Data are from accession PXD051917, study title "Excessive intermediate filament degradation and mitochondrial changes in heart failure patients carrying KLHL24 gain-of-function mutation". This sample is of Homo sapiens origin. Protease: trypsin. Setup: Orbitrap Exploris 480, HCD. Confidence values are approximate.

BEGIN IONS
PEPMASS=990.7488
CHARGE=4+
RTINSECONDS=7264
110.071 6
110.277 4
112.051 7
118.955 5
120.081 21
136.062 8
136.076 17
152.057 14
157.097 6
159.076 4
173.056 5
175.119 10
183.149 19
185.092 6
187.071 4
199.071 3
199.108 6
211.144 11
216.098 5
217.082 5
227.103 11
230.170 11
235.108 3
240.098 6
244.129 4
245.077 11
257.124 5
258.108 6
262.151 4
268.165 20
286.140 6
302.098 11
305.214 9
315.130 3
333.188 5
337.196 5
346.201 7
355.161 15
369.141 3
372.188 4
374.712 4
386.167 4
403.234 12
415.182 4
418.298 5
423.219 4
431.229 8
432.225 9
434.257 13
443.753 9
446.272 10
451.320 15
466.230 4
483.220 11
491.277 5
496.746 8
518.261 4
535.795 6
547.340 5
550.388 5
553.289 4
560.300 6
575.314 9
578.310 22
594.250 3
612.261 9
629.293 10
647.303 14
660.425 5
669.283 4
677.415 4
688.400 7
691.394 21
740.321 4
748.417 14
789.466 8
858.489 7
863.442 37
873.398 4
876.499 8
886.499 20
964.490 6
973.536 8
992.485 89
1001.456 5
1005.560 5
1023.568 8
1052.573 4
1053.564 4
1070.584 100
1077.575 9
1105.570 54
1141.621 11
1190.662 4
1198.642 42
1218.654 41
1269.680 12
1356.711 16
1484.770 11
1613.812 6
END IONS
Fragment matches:
mz,ion
1070.584,y10
992.485,b7
1105.570,b8
1198.642,y12
1218.654,b9
863.442,b6
578.310,b3
691.394,b4
268.165,internal PLG
886.499,y8
183.149,internal LP-28
136.076,Y immonium
1356.711,y14
355.161,internal PEQ
647.303,internal PLGYSE
748.417,b5
434.257,b1
1269.680,y13
302.098,internal GDE
227.103,internal EP
211.144,internal LP
245.077,internal DE
483.220,internal PEQQ
1141.621,y11
1484.770,y16
175.119,y1
446.272,y4
612.261,internal PEQQE
575.314,y5
305.214,tag ion
1077.575,a8
443.753,y8(2+)
431.229,internal PLGY
973.536,y9
688.400,y6
157.097,internal PS-28
560.300,b3-18
535.795,y10(2+)
185.092,internal PS
199.108,internal PT
964.490,a7
258.108,internal EQ
240.098,internal EQ-18
286.140,internal LGD
1613.812,y17
173.056,internal GD
257.124,internal QQ
217.082,internal SE
216.098,internal GAS
333.188,y3
491.277,b2
262.151,y2
1053.564,y10-17
159.076,internal AS
415.182,internal LGDE
1190.662,a9
669.283,internal PEQQEG
518.261,internal PLGYS
187.071,internal EG
1052.573,y10-18
386.167,internal EQQ
199.071,internal SE-18
315.130,internal QEG
Hits:
1) [+304.2071]-EGSLGDELLPLGYSEPEQQEGASAGAPSPTLELASR (high, 99%)
Modifications: a TMTpro tag on the N-terminus
Theoretical neutral mass: 3958.9608 Da
Precursor error: +1.3 ppm
Intensity explained: 78%
Backbone bonds with an ion: 24 of 35
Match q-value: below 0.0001
Organism: Homo sapiens